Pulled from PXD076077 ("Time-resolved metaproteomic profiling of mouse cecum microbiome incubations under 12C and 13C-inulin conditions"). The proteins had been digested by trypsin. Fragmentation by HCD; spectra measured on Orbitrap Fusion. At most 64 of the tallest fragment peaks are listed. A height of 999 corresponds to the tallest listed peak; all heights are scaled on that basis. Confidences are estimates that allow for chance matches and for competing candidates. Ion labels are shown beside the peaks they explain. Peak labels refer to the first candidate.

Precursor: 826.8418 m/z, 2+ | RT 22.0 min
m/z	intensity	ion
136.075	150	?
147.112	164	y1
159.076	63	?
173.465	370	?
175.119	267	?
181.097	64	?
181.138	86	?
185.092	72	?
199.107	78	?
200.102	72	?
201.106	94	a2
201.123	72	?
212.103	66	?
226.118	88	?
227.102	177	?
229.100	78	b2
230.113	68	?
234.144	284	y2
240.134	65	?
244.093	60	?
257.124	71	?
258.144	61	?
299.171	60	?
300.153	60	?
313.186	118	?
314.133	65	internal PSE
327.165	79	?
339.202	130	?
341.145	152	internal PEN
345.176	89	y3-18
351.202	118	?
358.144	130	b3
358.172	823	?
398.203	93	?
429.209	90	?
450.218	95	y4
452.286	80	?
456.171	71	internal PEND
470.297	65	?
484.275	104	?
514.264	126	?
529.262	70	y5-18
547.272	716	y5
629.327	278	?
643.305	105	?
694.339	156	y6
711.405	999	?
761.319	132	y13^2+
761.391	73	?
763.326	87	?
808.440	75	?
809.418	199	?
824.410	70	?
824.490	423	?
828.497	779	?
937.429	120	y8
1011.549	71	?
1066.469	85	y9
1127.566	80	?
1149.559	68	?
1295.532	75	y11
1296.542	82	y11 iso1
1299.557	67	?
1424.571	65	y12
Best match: MPENDENEFPSESK (almost certain)
PTMs: none; Theoretical neutral mass: 1651.6672 Da; Precursor mass error: +1.1 ppm; Bonds covered: 10 of 13; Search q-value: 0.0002; Observed mass: 1651.669 Da; Order taken from the database: N4-D5, N7-E8, S11-E12